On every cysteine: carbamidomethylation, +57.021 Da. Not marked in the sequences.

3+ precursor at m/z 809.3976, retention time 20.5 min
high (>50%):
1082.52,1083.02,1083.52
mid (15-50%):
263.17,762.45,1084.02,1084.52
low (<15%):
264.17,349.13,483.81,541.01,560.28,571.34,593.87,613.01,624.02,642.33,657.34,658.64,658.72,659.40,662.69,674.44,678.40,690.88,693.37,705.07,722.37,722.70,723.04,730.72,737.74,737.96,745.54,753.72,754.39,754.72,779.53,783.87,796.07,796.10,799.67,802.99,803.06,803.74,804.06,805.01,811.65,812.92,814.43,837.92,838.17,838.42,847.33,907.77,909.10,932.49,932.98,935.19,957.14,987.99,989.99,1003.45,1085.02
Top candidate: SSNKPQRPVFTHENIQGGGEPF (90%)
Chemical formula: C106H160N32O34 | Explained intensity: 23% | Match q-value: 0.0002 | Protein match: Sorbin and SH3 domain-containing protein 2 (SORBS2, O94875) | Residues: 1025-1046 | Species: Homo sapiens | Order not fixed by the main ion series: S1-R7, P8-E13, I15-Q16, G17-E20, P21-F22
Matched peaks:
- b13++, 754.72
- y8+, 804.06
- y8+ M+1, 805.01
- b14++, 811.65
- y15++, 814.43
- b16++, 932.49
- b20++, 1083.02

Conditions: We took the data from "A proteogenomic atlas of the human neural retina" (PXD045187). Organism(s): Homo sapiens. The sample: material: neural retina; clinical group: healthy (no visual impairment). Digestion: chymotrypsin. Analysis was carried out on timsTOF Pro 2. Fragments were measured at unit resolution, so match them within 0.5 m/z.